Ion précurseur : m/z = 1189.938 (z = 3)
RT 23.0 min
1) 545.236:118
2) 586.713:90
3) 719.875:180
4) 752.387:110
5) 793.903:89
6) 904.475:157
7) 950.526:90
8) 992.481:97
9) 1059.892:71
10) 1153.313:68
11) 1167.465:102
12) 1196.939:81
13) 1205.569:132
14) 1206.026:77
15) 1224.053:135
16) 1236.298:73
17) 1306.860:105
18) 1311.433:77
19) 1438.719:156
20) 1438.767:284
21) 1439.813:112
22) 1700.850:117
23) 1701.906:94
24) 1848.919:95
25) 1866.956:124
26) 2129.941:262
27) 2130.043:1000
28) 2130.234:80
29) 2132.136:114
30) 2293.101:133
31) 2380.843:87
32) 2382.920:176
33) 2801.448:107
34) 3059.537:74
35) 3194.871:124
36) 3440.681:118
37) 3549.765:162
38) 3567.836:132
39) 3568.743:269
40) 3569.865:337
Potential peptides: {"IAGGPLGE(cam)VVDPLYPGGAFDPLGLADDPEAFAELK": "less likely, 15%", "(cam)-IAGGPLGEVVDPLYPGGAFDPLGLADDPEAFAELK": "less likely, 15%"}
The doubt is over which residue is modified.
Explained peaks, assuming the first: 545.236 is int. PGGAFD | 752.387 is b8 | 904.475 is y8 | 950.526 is b10 | 1205.569 is y11 | 1438.767 is b14 | 1700.850 is y16 | 2130.043 is y21 | 2293.101 is y22 | 3059.537 is y29

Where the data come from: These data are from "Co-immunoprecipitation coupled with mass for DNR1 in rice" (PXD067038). The biological source of the sample is Oryza sativa. Experimental condition: strain: Zhonghua 11; genotype: pAct::DNR1-Flag transgenic; treatment: anti-Flag co-immunoprecipitation of DNR1-Flag; extract: anti-Flag immunoprecipitate, gel band. Proteins were cut into peptides with trypsin. Spectra were recorded on autoflex using CID fragmentation.